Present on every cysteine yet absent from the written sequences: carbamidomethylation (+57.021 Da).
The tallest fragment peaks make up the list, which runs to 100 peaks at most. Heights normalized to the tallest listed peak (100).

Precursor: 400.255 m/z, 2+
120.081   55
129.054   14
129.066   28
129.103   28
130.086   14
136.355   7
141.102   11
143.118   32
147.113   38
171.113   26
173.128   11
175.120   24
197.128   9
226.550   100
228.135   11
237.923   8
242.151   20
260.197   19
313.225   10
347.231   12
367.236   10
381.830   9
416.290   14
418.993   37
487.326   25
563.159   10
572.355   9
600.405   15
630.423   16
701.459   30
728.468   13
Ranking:
1. AGALAGVLK - 0.99
Formula: C36H66N10O10
Theoretical neutral mass: 798.4963 Da
Neutral mass: 798.495 Da
Residues the ladder does not order: G6-V7
Fragment ions: y_1 = 147.113, y_1-H2O = 129.103, b_2 = 129.066, y_5 = 487.326, int(GAL) = 242.151, y_2 = 260.197, y_6 = 600.405, y_1-NH3 = 130.086, y_4 = 416.290, y_8 = 728.468, int(AGV) = 228.135

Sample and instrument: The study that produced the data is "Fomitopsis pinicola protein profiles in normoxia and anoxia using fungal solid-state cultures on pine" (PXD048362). This sample is of Fomitopsis pinicola origin. Digestion protease: trypsin. The mass spectrometer used for acquisition was Orbitrap Exploris 480.